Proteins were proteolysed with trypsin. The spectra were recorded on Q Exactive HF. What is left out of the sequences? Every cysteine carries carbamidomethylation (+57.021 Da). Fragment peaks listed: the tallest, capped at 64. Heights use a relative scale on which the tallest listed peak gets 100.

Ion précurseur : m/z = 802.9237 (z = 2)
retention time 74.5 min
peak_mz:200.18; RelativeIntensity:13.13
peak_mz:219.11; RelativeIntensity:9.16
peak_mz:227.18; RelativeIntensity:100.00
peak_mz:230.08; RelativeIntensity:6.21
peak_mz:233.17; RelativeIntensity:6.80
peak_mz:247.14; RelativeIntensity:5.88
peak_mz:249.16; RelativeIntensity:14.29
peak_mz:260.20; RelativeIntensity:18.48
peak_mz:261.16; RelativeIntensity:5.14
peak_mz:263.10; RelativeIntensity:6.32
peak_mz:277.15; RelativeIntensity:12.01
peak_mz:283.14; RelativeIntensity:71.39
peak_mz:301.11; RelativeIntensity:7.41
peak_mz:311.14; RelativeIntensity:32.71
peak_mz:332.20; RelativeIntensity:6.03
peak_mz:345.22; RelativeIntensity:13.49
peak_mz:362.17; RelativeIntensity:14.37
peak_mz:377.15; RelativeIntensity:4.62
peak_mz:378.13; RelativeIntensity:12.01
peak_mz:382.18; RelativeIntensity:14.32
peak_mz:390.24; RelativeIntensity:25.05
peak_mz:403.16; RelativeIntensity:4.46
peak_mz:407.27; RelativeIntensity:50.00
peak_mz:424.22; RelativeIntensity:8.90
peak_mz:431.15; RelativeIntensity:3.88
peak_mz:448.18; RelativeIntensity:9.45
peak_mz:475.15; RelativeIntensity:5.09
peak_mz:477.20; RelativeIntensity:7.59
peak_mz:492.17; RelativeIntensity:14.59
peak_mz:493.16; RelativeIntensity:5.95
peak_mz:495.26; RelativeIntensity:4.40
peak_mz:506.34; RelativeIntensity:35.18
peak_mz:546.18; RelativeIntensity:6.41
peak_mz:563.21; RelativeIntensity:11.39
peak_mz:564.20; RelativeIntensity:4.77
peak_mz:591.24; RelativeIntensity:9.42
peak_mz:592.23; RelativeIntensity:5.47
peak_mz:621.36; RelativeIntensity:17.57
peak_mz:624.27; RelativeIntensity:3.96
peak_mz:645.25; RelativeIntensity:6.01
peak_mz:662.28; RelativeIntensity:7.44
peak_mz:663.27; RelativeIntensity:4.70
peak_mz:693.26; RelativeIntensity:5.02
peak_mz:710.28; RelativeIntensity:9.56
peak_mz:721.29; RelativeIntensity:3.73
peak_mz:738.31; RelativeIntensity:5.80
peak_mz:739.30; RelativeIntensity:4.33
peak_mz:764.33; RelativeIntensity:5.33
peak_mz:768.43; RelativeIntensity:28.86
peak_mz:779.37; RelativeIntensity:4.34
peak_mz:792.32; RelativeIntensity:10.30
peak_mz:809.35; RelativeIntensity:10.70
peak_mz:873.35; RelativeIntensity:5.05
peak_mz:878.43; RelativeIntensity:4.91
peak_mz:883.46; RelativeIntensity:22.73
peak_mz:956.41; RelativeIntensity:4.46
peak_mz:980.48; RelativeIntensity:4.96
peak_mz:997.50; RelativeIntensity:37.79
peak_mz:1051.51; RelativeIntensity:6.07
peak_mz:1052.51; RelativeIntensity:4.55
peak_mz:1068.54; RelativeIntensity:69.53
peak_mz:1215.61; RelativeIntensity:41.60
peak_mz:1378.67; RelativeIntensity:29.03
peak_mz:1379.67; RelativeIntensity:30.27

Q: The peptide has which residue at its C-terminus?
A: Lysine, written K.

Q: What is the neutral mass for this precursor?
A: The value is 1603.833 Da, the product of (m/z − 1.00728) and 2.

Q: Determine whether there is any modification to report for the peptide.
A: No.

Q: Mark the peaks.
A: y2+ +LK (260.20); y3+ +F (407.27); y4+ +V (506.34); y5+ +D (621.36); y6+ +F (768.43); y7+ +D (883.46); y8+ +N (997.50); y9+ +A (1068.54); y10+ +F (1215.61); y11+ +Y (1378.67); b2+ +LL (227.18); b3+ +Y (390.24); y8-NH3+ (980.48); y9-NH3+ (1051.51); int. FA (219.11); int. ND (230.08); int. FL-CO (233.17); int. VF (247.14); int. LY-CO (249.16); int. FL (261.16); int. DF (263.10); int. LY (277.15); int. YF-CO (283.14); int. AND (301.11); int. YF (311.14); int. FDV (362.17); int. NDF (377.15); int. DFD (378.13); int. YFA (382.18); int. LYF (424.22); int. FAND (448.18); int. DFDV (477.20); int. NDFD (492.17); int. LYFA (495.26); y11+ iso1 (1379.67)

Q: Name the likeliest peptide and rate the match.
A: LLYFANDFDVFLK
Certainty: confident

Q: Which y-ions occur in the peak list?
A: y2, y3, y4, y5, y6, y7, y8, y9, y10 and y11.